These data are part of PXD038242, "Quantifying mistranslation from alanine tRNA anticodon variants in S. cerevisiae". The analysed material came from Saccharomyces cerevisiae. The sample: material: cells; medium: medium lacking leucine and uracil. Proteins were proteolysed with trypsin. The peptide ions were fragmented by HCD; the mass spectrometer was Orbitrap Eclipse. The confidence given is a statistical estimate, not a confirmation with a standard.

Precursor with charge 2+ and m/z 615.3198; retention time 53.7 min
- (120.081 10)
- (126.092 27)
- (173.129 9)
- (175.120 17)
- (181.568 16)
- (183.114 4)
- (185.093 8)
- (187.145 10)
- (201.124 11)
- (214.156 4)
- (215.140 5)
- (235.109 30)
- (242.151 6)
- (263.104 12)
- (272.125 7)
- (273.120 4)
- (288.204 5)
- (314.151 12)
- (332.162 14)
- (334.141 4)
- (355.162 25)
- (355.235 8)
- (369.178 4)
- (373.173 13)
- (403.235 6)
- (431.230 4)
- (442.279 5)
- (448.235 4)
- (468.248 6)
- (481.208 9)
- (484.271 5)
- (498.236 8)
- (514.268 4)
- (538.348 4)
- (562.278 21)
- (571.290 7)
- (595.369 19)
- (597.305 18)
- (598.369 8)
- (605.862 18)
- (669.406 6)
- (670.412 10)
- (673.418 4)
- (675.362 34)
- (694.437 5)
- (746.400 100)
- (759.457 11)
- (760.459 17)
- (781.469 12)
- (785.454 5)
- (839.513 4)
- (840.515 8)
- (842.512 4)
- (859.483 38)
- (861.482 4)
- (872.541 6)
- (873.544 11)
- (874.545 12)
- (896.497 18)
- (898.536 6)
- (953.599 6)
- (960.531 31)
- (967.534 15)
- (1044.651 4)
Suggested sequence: DFADSVGHIIR
How sure: 99%
Modified residues: none
Precursor mass error: +4.1 ppm
Share of listed intensity explained: 22%
Backbone bonds with an ion: 8 of 10
Order taken from the database: D1-F2, H8-I9
Labelled peaks: 120.081 F immonium, 175.120 y1, 235.109 a2, 263.104 b2, 288.204 y2, 334.141 b3, 373.173 int ADSV, 484.271 y9++, 538.348 y4, 595.369 y5, 694.437 y6, 781.469 y7, 896.497 y8, 967.534 y9